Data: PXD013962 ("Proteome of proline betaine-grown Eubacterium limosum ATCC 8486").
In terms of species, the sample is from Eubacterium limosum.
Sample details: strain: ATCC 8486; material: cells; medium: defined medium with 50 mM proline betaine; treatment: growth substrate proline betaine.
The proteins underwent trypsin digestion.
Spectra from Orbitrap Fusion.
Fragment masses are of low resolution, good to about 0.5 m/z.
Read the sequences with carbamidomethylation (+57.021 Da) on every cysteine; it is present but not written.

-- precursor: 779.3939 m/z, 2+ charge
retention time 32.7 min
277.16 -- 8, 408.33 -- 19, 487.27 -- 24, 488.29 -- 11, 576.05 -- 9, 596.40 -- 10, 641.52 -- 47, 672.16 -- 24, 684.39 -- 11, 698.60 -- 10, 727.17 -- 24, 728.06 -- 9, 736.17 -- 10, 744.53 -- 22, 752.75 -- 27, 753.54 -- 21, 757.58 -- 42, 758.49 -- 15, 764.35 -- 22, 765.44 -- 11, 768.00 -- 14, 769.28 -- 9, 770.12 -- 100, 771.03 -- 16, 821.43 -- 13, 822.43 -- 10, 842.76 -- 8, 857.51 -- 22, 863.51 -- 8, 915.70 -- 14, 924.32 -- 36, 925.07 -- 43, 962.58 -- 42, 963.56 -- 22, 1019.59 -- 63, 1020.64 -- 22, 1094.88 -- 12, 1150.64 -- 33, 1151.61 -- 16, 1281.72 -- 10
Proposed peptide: YLMMGPTSNFGIVK
Confidence: strong
PTMs: none
Molecular formula: C71H112N16O19S2
Matched intensity: 50%
Backbone bonds with an ion: 5 of 13
Order not shown by the fragments: Y1-L2, P6-T7, S8-K14
Assigned peaks:
- 277.16: b2
- 408.33: b3
- 576.05: y11^2
- 596.40: b5
- 641.52: y12^2
- 764.35: y7
- 765.44: y7 13C
- 770.12: prec-18^2
- 863.51: b8-18
- 962.58: y9
- 963.56: y9 13C
- 1019.59: y10
- 1020.64: y10 13C
- 1150.64: y11
- 1151.61: y11 13C
- 1281.72: y12